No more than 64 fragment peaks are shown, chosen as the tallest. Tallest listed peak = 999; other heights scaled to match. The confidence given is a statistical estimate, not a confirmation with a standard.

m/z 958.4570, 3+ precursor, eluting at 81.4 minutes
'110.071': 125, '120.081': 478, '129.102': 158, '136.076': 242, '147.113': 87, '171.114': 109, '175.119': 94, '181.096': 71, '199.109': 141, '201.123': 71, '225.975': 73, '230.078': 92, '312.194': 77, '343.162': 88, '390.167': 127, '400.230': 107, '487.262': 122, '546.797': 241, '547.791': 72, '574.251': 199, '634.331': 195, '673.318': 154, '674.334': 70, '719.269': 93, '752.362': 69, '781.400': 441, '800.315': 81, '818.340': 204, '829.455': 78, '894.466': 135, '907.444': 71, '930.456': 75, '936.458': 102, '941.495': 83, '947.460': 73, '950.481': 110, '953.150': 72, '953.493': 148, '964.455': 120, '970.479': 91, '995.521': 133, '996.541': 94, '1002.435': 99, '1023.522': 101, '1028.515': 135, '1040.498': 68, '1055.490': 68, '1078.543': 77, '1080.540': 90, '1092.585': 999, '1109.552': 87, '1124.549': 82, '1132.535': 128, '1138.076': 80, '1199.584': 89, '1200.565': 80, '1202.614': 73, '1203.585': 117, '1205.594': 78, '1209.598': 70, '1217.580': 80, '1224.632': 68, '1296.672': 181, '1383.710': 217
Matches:
1. MDATANDVPSPYEVSGFPTIFFSPAGR - high
Mods: none
Calculated monoisotopic mass: 2872.3378 Da
Matched intensity: 59%
Bonds covered: 12 of 26
Observed mass: 2872.349 Da
What each peak is: 175.119 [y1], 400.230 [y4], 487.262 [y5], 634.331 [y6], 781.400 [y7], 995.521 [y9], 1092.585 [y10], 546.797 [y10(2+)], 1296.672 [y12], 1383.710 [y13], 936.458 [y17(2+)], 1028.515 [y19(2+)], 719.269 [b7], 818.340 [b8], 800.315 [b8-18], 171.114 [int(PT-28)], 181.096 [int(PT-18)], 199.109 [int(PT)], 230.078 [int(ND)], 312.194 [int(PTI)], 390.167 [int(PYE)], 574.251 [int(PSPYE)], 673.318 [int(PSPYEV)], 120.081 [immonium F], 136.076 [immonium Y]

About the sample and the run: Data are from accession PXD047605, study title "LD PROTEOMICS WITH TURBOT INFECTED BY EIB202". The specimen is from Scophthalmus maximus. Sample conditions: material: liver lipid droplets; time: 48 hours post-injection; treatment: PBS injection (control). Proteolysis was carried out with trypsin. The instrument was Q Exactive HF, and the fragmentation method was HCD.